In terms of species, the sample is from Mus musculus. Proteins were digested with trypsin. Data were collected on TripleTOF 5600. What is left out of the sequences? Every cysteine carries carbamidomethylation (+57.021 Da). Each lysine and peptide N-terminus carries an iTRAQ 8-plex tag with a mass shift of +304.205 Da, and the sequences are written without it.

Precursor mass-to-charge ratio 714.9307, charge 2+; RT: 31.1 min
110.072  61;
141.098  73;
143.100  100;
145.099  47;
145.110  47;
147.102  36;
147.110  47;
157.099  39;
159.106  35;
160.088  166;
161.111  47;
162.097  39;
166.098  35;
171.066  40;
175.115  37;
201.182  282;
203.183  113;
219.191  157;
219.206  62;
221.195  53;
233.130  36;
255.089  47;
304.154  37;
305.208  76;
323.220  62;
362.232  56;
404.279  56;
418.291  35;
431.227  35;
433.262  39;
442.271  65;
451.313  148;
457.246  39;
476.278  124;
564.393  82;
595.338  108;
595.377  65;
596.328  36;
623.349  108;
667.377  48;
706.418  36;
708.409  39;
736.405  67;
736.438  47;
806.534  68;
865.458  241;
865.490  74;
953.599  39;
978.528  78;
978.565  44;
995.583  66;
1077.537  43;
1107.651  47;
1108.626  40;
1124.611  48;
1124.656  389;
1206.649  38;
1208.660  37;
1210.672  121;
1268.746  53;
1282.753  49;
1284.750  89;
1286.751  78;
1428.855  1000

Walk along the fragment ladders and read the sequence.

Since the precursor at m/z 714.9307 has charge 2+, its neutral mass is 1427.847 Da.

Here is the y series, read from the C-terminus and starting from water plus a proton (19.018):
y1 451.313: +432.295 = K(+304.21)
y2 564.393: +113.080 = L/I
y4 806.534: +242.141 = a gap consistent with E + L/I
y5 953.599: +147.065 = F
From the final y ion to the whole peptide (MH+): 475.26 = a gap consistent with G + N, after taking off the terminal +304.21

The b ions, taken from the N-terminus, build up from a proton (1.007):
b1 362.232: +361.225 = G with the terminal +304.21
b2 476.278: +114.046 = N
b3 623.349: +147.071 = F
b4 736.438: +113.089 = L/I
b6 978.565: +242.127 = a gap consistent with E + L/I
Whole peptide (MH+, less water) minus the last b ion: 432.28 = K(+304.21)

The complement of y 564.393 lies 129.03 from b 736.438: E

We match the spectrum to GNFLEIK, calculated mass 1427.860 Da. Telling L from I takes more than these masses.

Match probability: 0.98
Ions assigned:
362.232	b1
451.313	y1
476.278	b2
564.393	y2
623.349	b3
706.418	prec-17^2
736.438	b4
806.534	y4
865.458	b5
953.599	y5
978.565	b6